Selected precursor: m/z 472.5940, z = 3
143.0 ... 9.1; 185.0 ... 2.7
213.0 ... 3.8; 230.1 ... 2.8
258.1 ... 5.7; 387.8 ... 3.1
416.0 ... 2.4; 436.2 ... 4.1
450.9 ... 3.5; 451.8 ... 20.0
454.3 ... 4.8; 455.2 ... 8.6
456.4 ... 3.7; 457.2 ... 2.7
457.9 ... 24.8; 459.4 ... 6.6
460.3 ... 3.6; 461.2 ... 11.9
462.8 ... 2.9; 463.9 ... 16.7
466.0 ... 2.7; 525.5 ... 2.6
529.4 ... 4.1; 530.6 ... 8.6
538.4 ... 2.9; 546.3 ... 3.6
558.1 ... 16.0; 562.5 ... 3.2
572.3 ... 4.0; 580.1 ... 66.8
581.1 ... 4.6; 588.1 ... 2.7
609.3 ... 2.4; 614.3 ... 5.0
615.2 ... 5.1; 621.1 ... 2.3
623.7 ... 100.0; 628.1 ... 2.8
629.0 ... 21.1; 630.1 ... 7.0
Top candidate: (+57.02)-ISVREPMQTGIK
Estimated confidence: 80%
Competing matches: none in contention
Labelled peaks: 143.0 = a1, 230.1 = a2, 258.1 = b2, 387.8 = y7++, 530.6 = y9++, 546.3 = y5, 580.1 = y10++, 623.7 = y11++

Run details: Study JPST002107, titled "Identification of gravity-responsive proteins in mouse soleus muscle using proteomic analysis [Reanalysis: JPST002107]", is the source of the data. Species of origin: Mus musculus. The sample: strain: C57BL/6J; material: soleus muscle; treatment: hypergravity. Proteins were proteolysed with trypsin. These spectra were measured on LTQ Orbitrap Elite. The fragment scans are low resolution (about ±0.5 m/z).